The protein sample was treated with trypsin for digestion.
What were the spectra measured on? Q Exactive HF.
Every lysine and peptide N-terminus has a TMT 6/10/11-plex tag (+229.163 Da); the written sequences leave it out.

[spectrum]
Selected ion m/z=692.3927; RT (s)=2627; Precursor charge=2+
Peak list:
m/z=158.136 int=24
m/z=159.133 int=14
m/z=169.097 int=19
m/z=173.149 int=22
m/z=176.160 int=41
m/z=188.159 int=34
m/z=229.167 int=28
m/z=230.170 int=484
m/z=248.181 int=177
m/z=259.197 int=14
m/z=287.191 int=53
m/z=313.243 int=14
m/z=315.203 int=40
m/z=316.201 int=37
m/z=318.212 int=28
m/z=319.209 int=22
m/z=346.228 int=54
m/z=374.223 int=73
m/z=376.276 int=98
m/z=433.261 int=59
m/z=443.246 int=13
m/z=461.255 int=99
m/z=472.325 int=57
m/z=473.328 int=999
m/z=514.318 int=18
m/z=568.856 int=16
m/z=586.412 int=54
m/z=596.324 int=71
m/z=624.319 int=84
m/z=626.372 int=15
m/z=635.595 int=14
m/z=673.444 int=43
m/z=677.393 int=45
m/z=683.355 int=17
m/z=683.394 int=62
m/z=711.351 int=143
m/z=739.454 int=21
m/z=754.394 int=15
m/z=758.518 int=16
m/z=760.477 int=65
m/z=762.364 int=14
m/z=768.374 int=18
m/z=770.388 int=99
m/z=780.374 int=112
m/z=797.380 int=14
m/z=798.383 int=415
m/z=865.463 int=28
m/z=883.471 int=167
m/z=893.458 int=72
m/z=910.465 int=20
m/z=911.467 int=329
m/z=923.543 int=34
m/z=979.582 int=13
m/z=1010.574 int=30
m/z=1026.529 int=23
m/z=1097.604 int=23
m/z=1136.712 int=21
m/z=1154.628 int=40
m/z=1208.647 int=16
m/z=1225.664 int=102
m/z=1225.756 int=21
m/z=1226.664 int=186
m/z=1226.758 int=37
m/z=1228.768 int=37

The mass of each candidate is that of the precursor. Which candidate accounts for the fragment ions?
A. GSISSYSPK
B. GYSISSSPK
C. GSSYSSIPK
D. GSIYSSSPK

Result: C, GSSYSSIPK. Matched fragment ions of the b and y series: 7 for A, 5 for B, 15 for C and 7 for D.

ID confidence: almost certain, 99%
Labelled peaks: intact tag = 230.170, a1 = 259.197, b1 = 287.191, a2 = 346.228, b2 = 374.223, y1 = 376.276, a3 = 433.261, b3-H2O = 443.246, b3 = 461.255, y2 = 473.328, y3 = 586.412, a4 = 596.324, b4 = 624.319, y4 = 673.444, a5 = 683.355, prec-H2O^2 = 683.394, b5 = 711.351, y5 = 760.477, a6 = 770.388, b6-H2O = 780.374, b6 = 798.383, a7 = 883.471, b7-H2O = 893.458, b7 = 911.467, y6 = 923.543, y7 = 1010.574, y8 = 1097.604